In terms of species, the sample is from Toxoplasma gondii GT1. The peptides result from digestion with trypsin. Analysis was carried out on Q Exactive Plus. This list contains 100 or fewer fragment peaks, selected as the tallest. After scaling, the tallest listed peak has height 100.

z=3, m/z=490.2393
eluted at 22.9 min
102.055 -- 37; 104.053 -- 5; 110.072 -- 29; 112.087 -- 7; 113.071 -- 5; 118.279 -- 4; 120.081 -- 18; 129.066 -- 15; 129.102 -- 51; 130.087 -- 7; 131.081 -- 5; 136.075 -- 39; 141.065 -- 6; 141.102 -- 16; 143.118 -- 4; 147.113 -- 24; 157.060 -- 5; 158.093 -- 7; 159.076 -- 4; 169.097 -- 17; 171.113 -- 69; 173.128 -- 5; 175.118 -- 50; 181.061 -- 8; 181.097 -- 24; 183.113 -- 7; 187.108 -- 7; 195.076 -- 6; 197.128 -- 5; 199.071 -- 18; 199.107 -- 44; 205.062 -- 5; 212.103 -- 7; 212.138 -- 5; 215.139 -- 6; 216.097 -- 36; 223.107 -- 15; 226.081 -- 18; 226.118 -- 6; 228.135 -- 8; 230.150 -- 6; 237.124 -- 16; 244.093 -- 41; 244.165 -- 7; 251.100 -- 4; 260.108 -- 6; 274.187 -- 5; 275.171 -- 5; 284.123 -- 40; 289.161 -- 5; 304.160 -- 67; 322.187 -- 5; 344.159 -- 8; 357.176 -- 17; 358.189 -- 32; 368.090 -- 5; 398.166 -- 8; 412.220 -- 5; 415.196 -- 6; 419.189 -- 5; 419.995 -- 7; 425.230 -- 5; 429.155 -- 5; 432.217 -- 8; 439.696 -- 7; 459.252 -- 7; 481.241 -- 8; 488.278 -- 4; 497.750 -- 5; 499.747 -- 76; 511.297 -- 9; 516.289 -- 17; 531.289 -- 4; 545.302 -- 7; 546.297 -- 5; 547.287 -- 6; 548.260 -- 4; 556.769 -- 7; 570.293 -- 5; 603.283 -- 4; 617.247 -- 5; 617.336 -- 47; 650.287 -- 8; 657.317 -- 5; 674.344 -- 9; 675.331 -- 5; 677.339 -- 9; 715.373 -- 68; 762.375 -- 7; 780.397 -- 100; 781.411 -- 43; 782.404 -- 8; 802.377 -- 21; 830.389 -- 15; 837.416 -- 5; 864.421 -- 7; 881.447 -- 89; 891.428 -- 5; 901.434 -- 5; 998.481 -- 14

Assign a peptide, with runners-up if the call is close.
NELNPADPAKDER
Probability: 99%

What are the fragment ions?
y1 175.118 | y2 304.160 | y3 419.189 | y4 547.287 | y6 715.373 | y6^2+ 358.189 | y7 830.389 | y8 901.434 | y9 998.481 | y9^2+ 499.747 | y10^2+ 556.769 | b2 244.093 | b3 357.176 | y1-NH3 158.093 | y10-NH3^2+ 548.260 | b2-H2O 226.081 | a2 216.097 | int(PAD) 284.123 | int(NPAD) 398.166 | int(DPAK) 412.220 | imm(E) 102.055 | imm(R-NH3) 112.087

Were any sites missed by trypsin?
1 found, after K10.

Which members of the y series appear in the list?
y1, y2, y3, y4, y6, y7, y8, y9 and y10.

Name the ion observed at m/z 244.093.
The peak at m/z 244.093 comes from b2, that is, the first 2 residues (NE), charge 1+.